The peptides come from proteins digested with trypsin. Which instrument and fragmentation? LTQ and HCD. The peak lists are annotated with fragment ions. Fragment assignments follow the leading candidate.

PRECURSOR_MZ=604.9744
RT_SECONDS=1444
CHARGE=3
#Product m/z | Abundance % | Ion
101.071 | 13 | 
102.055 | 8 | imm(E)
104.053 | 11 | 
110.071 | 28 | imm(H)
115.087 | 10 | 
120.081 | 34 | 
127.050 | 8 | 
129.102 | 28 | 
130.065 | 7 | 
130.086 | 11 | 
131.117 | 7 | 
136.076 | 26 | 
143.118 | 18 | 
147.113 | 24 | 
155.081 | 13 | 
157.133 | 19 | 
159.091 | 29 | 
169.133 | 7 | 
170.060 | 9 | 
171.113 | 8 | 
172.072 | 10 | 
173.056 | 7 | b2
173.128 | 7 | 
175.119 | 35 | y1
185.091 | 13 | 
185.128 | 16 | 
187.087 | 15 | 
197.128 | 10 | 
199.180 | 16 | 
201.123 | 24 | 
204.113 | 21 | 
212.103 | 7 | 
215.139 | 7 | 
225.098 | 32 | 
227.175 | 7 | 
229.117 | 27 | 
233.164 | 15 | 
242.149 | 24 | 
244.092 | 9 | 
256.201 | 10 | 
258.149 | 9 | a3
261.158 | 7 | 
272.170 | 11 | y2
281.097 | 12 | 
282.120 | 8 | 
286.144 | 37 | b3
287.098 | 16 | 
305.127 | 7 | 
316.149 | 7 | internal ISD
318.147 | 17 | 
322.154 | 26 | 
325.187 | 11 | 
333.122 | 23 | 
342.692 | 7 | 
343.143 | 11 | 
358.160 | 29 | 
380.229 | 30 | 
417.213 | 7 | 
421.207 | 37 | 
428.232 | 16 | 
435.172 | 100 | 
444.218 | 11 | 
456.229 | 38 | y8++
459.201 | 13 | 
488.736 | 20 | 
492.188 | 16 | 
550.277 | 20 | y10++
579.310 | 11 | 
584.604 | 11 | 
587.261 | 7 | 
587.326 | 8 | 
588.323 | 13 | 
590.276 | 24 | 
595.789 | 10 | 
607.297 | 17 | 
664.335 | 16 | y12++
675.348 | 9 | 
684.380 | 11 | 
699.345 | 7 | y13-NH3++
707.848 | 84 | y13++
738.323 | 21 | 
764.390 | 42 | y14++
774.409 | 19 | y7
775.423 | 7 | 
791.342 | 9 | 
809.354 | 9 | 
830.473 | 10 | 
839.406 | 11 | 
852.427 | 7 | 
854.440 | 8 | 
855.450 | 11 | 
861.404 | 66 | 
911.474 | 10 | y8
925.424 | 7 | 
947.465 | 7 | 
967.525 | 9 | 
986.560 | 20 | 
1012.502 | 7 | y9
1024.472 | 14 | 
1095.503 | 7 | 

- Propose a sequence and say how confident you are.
  GDIISDISTHGESTKPR
Certainty: confident

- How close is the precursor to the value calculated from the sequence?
  Using the theoretical m/z of 604.9744, one obtains an error of 0.0 ppm.